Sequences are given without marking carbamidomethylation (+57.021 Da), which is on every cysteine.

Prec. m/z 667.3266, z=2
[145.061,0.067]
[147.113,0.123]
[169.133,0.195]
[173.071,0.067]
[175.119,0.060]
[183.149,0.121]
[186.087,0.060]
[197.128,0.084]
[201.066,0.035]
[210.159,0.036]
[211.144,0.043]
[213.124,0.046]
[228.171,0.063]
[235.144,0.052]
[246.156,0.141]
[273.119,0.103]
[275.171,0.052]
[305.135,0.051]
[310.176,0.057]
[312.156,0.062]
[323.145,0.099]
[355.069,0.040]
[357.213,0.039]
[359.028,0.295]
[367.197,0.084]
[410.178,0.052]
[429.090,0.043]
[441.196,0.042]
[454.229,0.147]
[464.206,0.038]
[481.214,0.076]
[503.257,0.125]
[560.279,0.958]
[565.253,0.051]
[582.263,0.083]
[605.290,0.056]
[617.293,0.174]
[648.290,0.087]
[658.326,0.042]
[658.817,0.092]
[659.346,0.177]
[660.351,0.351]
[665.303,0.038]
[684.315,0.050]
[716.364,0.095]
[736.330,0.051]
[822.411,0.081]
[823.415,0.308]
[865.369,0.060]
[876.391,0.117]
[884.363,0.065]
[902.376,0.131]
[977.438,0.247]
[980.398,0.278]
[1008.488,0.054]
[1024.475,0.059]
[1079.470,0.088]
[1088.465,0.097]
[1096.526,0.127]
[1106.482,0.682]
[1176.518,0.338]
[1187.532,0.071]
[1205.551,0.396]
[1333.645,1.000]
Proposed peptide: KVETCVYSGYK
Estimated probability: 99%
Mods: only the fixed ones | Molecular formula: C59H92N14O19S | Calculated monoisotopic mass: 1332.6384 Da | Precursor mass error: +0.2 ppm | Explained intensity: 40% | Bonds covered: 10 of 10 | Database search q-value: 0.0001 | From protein: Large ribosomal subunit protein eL24 (rpl-24, O01868) | Position in protein: 2-12 | Taxon: Caenorhabditis elegans | Neutral mass: 1332.639 Da | Order not fixed by the main ion series: none
Fragment assignments: 147.113 y1, 210.159 b2-H2O, 211.144 b2-NH3, 228.171 b2, 310.176 y2, 357.213 b3, 367.197 y3, 454.229 y4, 617.293 y5, 658.326 p-H2O++, 658.817 p-NH3++, 716.364 y6, 876.391 y7, 977.438 y8, 1024.475 b9, 1088.465 y9-H2O, 1106.482 y9, 1187.532 b10, 1205.551 y10, 1333.645 p

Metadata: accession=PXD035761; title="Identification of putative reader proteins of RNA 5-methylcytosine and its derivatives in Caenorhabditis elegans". Source species: Caenorhabditis elegans. The protease here was trypsin. Data acquired on Q Exactive. These are deconvoluted peaks, so an ion of higher charge, the precursor included, can appear at its 1+ m/z.